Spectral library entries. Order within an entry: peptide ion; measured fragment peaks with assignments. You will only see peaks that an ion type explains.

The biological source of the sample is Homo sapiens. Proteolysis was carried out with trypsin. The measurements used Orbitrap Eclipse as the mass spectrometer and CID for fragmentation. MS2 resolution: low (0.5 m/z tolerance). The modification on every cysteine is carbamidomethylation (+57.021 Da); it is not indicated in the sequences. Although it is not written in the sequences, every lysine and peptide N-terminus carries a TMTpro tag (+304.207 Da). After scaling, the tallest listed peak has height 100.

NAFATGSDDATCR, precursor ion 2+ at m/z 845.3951
{419.21, 37} "b1"
{489.24, 11} "y4-18"
{490.26, 32} "b2"
{491.31, 11} "b2 13C"
{507.20, 96} "y4"
{508.21, 41} "y4 13C"
{622.21, 91} "y5"
{623.23, 40} "y5 13C"
{637.28, 39} "b3"
{638.27, 13} "b3 13C"
{708.34, 34} "b4"
{709.31, 20} "b4 13C"
{792.23, 13} "b5-17"
{809.41, 26} "b5"
{810.50, 13} "b5 13C"
{836.66, 43} "p-18^2+"
{881.26, 18} "y8"
{982.32, 23} "y9"
{983.24, 18} "y9 13C"
{1053.35, 30} "y10"
{1054.31, 23} "y10 13C"
{1068.46, 71} "b8"
{1069.45, 53} "b8 13C"
{1183.46, 100} "b9"
{1184.47, 82} "b9 13C"
{1200.41, 32} "y11"
{1201.35, 29} "y11 13C"
{1254.49, 12} "b10"
{1271.44, 23} "y12"
{1272.43, 21} "y12 13C"
How sure: confident